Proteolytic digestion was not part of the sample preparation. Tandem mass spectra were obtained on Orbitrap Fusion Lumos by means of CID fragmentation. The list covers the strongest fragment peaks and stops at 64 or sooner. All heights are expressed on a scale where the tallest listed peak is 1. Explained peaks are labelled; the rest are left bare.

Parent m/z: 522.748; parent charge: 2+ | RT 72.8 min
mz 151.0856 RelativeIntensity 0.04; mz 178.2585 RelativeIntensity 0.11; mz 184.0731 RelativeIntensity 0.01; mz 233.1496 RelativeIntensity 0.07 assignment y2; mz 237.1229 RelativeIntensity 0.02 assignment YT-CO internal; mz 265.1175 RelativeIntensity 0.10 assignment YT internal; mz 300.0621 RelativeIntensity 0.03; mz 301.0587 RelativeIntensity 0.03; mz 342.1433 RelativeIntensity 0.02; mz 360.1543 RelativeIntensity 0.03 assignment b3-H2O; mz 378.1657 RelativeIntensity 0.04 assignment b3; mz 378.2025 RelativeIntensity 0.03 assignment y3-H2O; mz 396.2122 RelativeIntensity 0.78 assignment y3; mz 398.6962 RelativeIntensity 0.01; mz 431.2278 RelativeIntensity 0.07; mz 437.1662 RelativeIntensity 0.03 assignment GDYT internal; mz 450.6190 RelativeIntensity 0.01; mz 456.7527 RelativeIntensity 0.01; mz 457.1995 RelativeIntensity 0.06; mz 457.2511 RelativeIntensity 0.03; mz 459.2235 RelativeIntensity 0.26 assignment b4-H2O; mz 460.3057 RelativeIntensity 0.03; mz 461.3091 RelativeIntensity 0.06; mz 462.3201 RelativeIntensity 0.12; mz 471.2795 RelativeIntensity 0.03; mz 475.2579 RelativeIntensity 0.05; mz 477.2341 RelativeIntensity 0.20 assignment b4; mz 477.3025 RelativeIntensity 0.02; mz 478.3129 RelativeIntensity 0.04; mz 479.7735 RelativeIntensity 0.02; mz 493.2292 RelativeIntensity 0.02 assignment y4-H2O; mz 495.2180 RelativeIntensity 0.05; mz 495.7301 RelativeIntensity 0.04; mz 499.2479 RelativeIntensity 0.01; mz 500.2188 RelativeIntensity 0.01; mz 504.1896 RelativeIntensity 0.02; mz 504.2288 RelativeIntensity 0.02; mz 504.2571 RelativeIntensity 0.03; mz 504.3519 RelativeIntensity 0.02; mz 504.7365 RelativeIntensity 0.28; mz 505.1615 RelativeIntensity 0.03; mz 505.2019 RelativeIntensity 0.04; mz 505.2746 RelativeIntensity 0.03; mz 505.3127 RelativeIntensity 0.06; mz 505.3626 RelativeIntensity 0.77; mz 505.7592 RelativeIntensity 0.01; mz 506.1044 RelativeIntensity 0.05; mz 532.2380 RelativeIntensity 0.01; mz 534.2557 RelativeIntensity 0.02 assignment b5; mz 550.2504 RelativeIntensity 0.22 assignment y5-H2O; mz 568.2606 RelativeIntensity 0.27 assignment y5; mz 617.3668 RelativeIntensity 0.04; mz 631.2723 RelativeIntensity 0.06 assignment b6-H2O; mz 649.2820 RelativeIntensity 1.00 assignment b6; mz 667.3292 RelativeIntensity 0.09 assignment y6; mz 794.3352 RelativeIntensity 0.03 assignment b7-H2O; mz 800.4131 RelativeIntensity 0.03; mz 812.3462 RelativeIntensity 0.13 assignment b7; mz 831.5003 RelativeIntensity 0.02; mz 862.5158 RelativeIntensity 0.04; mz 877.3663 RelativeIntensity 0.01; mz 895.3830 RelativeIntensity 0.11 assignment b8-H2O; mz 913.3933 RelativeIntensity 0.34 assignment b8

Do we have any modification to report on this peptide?
None.

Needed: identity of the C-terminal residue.
L/I, that is, leucine or isoleucine.

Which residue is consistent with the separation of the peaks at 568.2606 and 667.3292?
The gap is 99.0686, which matches valine (V), residue mass 99.0684.

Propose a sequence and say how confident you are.
ETFVGDYTL (confidence 99%)

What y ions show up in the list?
y2, y3, y5 and y6.

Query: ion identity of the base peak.
m/z 649.2820 = b6; the first 6 residues (ETFVGD), charge 1+.

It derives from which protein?
1-phosphatidylinositol 4,5-bisphosphate phosphodiesterase gamma-1 (PLCG1, P19174), residues 589 to 597.

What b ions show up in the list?
b3, b4, b5, b6, b7 and b8.